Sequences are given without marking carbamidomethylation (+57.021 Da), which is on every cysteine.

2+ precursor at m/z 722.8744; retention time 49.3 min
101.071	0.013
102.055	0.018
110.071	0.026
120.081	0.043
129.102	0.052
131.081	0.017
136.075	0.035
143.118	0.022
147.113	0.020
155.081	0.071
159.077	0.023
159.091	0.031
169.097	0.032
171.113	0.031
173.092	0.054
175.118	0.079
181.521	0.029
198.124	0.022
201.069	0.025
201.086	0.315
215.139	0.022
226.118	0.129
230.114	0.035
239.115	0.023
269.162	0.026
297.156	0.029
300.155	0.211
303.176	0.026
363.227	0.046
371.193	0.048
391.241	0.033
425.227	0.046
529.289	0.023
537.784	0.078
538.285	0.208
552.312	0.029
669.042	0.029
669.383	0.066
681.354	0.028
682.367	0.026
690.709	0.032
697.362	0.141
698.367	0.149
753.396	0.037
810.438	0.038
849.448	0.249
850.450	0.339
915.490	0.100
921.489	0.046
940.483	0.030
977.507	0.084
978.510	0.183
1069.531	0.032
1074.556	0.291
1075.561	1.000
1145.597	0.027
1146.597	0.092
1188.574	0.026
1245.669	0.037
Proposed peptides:
1) AEVAPGAPAETIYR [0.99]
Modifications: none
Formula: C64H101N17O21
Calculated monoisotopic mass: 1443.7358 Da
Precursor mass error: -1.1 ppm
Explained intensity: 35%
Backbone bonds with an ion: 8 of 13
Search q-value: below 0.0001
From protein: AP2 domain transcription factor AP2X-1 (AP2X1, S8G6D4)
Protein positions: 885-898
Organism: Toxoplasma gondii
Measured neutral mass: 1443.734 Da
Fragment assignments: 201.086 [b2], 1074.556 [y10], 849.448 [y7], 300.155 [b3], 226.118 [APG internal], 977.507 [y9], 175.118 [y1], 537.784 [y10^2], 173.092 [a2], 371.193 [b4], 425.227 [y7^2], 136.075 [Y immonium], 297.156 [APGA internal], 552.312 [y4], 681.354 [y5], 1145.597 [y11], 102.055 [E immonium]

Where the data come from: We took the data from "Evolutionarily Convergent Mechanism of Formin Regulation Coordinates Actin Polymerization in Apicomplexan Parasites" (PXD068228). This one is from Toxoplasma gondii ME49. Sample details: strain: ME49; extract: in-gel tryptic digest. Peptides were generated by digestion with trypsin. Mass spectrometer: Orbitrap Eclipse.